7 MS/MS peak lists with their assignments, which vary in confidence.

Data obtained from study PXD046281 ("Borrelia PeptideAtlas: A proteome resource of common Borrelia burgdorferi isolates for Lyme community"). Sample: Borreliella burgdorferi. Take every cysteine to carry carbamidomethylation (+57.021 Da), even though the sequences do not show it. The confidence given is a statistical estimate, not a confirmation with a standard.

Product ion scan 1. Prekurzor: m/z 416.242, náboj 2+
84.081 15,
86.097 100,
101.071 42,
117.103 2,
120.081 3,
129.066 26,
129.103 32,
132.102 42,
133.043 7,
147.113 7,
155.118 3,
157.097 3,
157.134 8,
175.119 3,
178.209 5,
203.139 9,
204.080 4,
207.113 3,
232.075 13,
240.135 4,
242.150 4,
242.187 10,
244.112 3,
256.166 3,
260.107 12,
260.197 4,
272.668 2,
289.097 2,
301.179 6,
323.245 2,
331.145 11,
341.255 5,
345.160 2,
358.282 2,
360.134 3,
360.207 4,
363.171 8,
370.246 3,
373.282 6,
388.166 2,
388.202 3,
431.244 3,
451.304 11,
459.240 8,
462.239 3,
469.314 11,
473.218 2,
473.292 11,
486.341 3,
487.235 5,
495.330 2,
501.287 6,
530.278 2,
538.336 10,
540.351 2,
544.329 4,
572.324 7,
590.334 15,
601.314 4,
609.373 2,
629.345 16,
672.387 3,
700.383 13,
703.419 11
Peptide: GALKVCAI (99%)
Modified residues: only the fixed ones | Chemical formula: C36H66N10O10S
Peak labels:
y1: 132.10
y2: 203.14
y3: 363.17
y4: 462.24
y5: 590.33
y6: 703.42
b2: 129.07
b3: 242.15
b4: 370.25
b5: 469.31
b6: 629.35
b7: 700.38
y3-H2O: 345.16
b5-H2O: 451.30
a2: 101.07
a7: 672.39
int. CA-CO: 204.08
int. CA: 232.08
int. LK: 242.19
int. VC: 260.11
int. VCA: 331.15
int. LKV: 341.26
int. KVC: 388.20
int. KVCA: 459.24
int. LKVC: 501.29
immonium K-NH3: 84.08
immonium L/I: 86.10
immonium C(cam): 133.04

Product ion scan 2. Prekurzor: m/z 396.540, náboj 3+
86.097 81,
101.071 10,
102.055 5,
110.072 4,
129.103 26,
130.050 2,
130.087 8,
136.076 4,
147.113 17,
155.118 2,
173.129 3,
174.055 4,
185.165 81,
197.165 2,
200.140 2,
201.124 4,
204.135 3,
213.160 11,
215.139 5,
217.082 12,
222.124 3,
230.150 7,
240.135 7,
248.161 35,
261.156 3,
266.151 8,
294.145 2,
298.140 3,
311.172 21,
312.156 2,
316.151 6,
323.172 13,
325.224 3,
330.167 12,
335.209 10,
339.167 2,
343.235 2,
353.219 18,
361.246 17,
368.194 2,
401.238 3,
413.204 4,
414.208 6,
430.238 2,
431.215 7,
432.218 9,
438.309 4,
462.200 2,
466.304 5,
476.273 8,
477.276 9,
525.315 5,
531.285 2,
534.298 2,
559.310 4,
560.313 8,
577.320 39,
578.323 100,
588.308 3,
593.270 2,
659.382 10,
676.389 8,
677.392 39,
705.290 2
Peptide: no peptide assigned

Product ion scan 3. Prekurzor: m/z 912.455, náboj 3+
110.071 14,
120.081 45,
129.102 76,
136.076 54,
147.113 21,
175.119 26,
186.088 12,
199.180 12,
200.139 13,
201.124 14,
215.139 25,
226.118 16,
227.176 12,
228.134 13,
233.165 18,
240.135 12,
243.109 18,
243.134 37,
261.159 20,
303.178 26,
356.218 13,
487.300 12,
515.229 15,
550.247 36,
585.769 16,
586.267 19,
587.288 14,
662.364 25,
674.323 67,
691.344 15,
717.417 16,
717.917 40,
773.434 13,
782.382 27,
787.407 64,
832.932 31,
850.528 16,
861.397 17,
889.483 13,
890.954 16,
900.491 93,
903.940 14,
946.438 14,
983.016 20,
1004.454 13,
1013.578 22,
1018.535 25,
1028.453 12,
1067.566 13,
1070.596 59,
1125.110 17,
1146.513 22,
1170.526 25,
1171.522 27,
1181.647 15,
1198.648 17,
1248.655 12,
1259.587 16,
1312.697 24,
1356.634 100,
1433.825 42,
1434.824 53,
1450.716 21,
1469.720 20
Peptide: (+42.01)-M(+15.99)EAAEKN(+0.98)IAELYNQGILISNSGGPR selected as M+1 (98%)
Modified residues: acetylation on the N-terminus, oxidation on M1 and deamidation on N7 | Chemical formula: C116H188N32O42S
Peak labels:
y1: 175.12
y6: 587.29
y7: 674.32
y8: 787.41
y9: 900.49
y10: 1013.58
y11: 1070.60
y12: 1198.65
y13: 1312.70
b10: 1146.51
b11: 1259.59
b15^2: 861.40
immonium Y: 136.08

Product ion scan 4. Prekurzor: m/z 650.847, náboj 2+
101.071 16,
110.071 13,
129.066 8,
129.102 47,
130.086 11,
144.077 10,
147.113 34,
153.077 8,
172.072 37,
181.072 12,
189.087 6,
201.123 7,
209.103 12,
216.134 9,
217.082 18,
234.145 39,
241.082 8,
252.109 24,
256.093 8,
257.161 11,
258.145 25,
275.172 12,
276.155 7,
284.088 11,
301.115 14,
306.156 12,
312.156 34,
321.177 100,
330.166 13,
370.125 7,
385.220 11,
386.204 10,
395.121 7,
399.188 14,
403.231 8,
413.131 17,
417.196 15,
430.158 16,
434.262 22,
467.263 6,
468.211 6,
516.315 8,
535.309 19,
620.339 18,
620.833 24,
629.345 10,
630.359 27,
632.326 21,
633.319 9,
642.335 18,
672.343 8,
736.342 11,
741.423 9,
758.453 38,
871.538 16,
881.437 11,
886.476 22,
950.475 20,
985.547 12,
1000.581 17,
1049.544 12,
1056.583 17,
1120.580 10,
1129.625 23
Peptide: (+42.01)-Q(+0.98)EEIKNIQQK (80%); else (+42.01)-QEEIKNIQQK selected as M+1 (10%)
Peak labels, taking the likeliest candidate:
y1: 147.11
y2: 275.17
y3: 403.23
y4: 516.32
y5: 630.36
y6: 758.45
y7: 871.54
y8: 1000.58
y9: 1129.63
y1-H2O: 129.10
y1-NH3: 130.09
y2-H2O: 257.16
y2-NH3: 258.15
y3-H2O: 385.22
y3-NH3: 386.20
y6-NH3: 741.42
prec-NH3^2: 642.34
immonium Q: 101.07

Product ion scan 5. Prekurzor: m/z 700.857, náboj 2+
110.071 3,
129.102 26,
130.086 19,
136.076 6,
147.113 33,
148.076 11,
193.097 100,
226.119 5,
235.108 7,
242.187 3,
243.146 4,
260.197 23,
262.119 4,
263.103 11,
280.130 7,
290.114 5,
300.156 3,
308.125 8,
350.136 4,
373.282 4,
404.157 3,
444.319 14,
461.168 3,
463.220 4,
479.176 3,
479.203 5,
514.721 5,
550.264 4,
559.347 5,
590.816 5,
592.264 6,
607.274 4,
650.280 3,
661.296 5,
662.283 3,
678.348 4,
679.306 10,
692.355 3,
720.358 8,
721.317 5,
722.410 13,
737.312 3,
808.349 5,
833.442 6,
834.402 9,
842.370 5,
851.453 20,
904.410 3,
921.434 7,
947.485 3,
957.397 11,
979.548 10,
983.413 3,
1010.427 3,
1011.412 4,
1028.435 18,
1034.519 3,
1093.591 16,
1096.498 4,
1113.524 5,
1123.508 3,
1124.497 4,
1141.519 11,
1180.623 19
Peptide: (+42.01)-ISY(+79.97)IKN(+0.98)N(+0.98)AILK (99%)
Modified residues: acetylation on the N-terminus, phosphorylation on Y3, deamidation on N6 and deamidation on N7 | Chemical formula: C61H102N13O22P
Peak labels:
y1: 147.11
y2: 260.20
y3: 373.28
y4: 444.32
y5: 559.35
b6: 842.37
b7: 957.40
b7^2: 479.20
b8: 1028.44
b8^2: 514.72
b9: 1141.52
y1-H2O: 129.10
y1-NH3: 130.09
y2-H2O: 242.19
b8-H2O: 1010.43
b8-NH3: 1011.41
b9-H2O: 1123.51
b9-NH3: 1124.50
a9: 1113.52
int. N(+0.98)AI: 300.16
immonium Y: 136.08

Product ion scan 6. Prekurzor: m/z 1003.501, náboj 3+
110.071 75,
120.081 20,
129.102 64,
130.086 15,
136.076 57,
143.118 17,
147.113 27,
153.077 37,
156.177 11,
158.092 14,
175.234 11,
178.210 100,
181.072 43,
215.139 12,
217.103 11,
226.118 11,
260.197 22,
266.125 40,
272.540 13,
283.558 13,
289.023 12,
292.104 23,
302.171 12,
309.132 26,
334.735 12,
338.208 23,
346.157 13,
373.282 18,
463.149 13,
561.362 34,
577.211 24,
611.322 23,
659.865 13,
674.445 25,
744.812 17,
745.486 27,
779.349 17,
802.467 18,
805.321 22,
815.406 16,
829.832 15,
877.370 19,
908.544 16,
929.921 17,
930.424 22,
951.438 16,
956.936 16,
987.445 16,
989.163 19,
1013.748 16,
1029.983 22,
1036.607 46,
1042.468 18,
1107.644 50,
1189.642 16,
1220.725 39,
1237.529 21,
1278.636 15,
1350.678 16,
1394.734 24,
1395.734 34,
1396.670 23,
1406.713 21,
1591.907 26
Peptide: none found

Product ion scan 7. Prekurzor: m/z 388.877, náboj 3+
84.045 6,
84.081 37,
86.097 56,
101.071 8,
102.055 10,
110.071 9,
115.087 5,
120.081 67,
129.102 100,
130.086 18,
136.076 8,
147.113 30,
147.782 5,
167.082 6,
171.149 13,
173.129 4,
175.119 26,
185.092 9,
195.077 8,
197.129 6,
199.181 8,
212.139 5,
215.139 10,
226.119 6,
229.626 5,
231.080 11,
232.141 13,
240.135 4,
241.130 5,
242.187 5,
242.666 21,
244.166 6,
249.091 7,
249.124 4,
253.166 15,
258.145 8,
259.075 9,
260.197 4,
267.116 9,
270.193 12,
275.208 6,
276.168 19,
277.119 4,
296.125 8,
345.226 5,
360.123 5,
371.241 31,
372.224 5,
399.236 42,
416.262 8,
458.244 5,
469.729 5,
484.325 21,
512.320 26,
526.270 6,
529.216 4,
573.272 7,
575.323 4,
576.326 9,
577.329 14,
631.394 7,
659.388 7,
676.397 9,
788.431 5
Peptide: none found